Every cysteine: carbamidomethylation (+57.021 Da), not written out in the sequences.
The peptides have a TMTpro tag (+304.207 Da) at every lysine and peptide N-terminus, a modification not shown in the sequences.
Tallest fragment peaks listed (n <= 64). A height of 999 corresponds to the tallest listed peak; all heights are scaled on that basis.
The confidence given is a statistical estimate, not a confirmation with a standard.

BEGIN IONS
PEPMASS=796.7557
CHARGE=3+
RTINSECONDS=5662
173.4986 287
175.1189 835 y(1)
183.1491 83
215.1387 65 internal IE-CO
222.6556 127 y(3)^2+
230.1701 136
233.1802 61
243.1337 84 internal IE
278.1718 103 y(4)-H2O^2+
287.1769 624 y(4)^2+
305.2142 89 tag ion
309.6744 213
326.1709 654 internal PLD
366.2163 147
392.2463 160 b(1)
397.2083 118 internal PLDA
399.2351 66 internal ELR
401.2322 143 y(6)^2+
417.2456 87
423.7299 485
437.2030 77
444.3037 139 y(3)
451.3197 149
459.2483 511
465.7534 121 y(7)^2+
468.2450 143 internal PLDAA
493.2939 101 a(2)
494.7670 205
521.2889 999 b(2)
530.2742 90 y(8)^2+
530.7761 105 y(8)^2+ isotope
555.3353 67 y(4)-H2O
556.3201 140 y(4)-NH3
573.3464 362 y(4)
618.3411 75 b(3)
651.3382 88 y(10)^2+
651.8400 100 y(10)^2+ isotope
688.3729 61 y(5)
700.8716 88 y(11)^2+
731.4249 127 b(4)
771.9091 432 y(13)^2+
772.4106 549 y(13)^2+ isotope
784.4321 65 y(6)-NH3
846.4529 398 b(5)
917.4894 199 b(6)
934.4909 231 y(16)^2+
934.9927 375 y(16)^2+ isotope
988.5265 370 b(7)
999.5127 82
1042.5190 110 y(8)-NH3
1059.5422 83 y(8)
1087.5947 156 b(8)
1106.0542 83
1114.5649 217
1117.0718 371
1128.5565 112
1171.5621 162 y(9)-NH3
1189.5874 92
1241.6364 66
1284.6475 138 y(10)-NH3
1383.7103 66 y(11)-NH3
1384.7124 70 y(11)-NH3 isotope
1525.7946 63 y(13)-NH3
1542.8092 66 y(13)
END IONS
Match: SEPLDAAVIEEELDELRR (prob. 99%)
Modifications: only the fixed ones | Formula: C96[13C]7H171N25[15N]2O37 | Mass error: -2.2 ppm | Matched intensity: 73% | Cleavages seen: 15 of 17 | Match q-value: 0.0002 | Observed mass: 2387.245 Da

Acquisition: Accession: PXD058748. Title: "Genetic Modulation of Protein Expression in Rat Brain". The sample was taken from Rattus norvegicus. Proteins were subjected to digestion with trypsin. The instrument was Orbitrap Fusion, and the fragmentation method was HCD.